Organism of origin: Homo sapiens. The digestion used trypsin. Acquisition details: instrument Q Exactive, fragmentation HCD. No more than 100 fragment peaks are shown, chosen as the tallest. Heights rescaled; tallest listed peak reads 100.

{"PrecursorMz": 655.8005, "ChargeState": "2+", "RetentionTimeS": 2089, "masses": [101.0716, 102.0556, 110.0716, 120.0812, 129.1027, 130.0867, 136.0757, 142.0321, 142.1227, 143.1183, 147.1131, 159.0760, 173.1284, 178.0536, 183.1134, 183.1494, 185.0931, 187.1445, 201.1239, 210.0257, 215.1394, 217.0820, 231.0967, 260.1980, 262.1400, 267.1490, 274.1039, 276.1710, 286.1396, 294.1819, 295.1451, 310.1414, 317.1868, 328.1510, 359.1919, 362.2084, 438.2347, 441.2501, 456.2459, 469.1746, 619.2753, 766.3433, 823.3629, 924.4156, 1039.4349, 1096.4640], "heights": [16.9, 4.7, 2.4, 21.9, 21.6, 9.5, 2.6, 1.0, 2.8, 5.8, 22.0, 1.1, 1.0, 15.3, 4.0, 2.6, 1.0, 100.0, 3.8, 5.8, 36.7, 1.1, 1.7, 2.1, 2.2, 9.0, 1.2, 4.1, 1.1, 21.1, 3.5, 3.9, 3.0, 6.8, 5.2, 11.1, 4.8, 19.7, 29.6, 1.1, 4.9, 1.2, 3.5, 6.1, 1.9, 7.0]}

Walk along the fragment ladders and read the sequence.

Since the precursor at m/z 655.8005 has charge 2+, its neutral mass is 1309.586 Da.

The y-ion series, read from the C-terminus, with a start of 19.018 (water plus a proton):
y1 147.1131: +128.0953 = K
y2 262.1400: +115.0269 = D
y3 359.1919: +97.0519 = P
y4 456.2459: +97.0540 = P
y5 619.2753: +163.0294 = M(+31.99)
y6 766.3433: +147.0680 = F
y7 823.3629: +57.0196 = G
y8 924.4156: +101.0527 = T
y9 1039.4349: +115.0193 = D
y10 1096.4640: +57.0291 = G
From the last y ion to the whole peptide (MH+): 214.13 = perhaps L/I + T (order unknown)

From these steps alone: [214.13 Da]GDTGFM[+31.9898]PPDK.

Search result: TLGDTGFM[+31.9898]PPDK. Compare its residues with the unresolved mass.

Gap 214.13 -> TL (214.132)
Its calculated mass is 1309.586 Da, and the precursor gives 1309.586.

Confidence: fairly confident, 90%
Annotation: 147.1131 -> y1 | 262.1400 -> y2 | 359.1919 -> y3 | 456.2459 -> y4 | 619.2753 -> y5 | 766.3433 -> y6 | 823.3629 -> y7 | 924.4156 -> y8 | 1039.4349 -> y9 | 1096.4640 -> y10 | 215.1394 -> b2 | 129.1027 -> y1-H2O | 130.0867 -> y1-NH3 | 438.2347 -> y4-H2O | 187.1445 -> a2 | 159.0760 -> TG internal | 217.0820 -> DT internal | 274.1039 -> GDT internal | 286.1396 -> LGD internal | 310.1414 -> PPD internal | 469.1746 -> TGFM[+31.9898] internal | 120.0812 -> immonium F